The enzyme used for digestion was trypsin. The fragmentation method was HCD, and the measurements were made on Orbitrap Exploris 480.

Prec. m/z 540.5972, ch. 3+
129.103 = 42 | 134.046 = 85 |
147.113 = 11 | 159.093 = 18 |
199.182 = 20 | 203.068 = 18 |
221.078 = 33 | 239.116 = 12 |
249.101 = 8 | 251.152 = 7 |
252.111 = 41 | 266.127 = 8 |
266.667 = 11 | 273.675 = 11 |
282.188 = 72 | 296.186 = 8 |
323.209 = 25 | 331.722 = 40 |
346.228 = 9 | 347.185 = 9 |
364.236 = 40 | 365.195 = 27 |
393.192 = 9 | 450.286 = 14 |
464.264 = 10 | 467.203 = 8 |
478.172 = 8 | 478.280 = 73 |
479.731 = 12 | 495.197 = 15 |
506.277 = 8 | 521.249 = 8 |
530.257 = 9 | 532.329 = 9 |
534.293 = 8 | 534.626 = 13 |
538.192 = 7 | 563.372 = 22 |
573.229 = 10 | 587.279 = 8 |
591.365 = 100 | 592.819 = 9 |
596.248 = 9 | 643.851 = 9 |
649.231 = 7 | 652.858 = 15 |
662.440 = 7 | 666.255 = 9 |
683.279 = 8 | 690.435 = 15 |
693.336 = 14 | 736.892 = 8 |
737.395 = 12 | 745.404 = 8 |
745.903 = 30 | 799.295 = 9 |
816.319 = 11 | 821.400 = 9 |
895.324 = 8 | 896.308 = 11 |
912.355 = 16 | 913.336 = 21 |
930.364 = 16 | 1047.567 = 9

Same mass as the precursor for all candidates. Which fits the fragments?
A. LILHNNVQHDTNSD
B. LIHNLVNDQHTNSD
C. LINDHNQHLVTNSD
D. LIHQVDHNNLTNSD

B, LIHNLVNDQHTNSD. The b and y ions that match come to 6 for A, 12 for B, 4 for C and 6 for D.

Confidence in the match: very strong
Peaks accounted for: {"591.365": "b5", "134.046": "y1", "478.280": "b4", "252.111": "internal HN", "364.236": "b3", "221.078": "y2", "365.195": "internal IHN", "563.372": "a5", "913.336": "y8-NH3", "199.182": "a2", "203.068": "y2-H2O", "930.364": "y8", "912.355": "y8-H2O", "495.197": "internal NDQH", "690.435": "b6", "450.286": "a4", "239.116": "internal HT", "816.319": "y7", "573.229": "y5", "464.264": "internal HNLV", "346.228": "b3-H2O", "592.819": "b10++", "1047.567": "b9", "799.295": "y7-NH3", "683.279": "y6-H2O", "296.186": "b5++", "266.127": "internal QH", "662.440": "a6", "251.152": "internal IH"}